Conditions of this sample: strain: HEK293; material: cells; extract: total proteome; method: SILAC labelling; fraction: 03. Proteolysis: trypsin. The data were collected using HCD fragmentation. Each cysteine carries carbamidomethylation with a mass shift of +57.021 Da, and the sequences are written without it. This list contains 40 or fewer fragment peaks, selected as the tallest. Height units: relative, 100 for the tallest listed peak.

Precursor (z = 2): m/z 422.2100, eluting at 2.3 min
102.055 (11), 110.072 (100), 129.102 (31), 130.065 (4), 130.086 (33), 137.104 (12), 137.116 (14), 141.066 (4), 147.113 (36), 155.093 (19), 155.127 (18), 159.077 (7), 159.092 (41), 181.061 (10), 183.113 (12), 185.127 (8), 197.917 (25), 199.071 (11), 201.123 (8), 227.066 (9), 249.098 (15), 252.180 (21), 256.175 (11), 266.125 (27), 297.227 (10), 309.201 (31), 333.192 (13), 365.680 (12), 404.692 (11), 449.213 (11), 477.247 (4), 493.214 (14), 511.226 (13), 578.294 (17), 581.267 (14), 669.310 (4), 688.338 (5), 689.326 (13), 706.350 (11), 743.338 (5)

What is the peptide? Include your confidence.
HQTGSWK
P(correct): 99%

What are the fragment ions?
110.072,immonium H
129.102,y1-H2O
130.086,y1-NH3
141.066,internal TG-H2O
147.113,y1
159.077,internal TG
159.092,immonium W
249.098,b2-NH3
266.125,b2
333.192,y2
477.247,y4
493.214,b5-H2O
511.226,b5
578.294,y5
688.338,y6-H2O
689.326,y6-NH3
706.350,y6

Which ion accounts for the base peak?
That's immonium H at m/z 110.072, in other words the immonium ion of histidine.

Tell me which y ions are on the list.
y1, y2, y4, y5 and y6.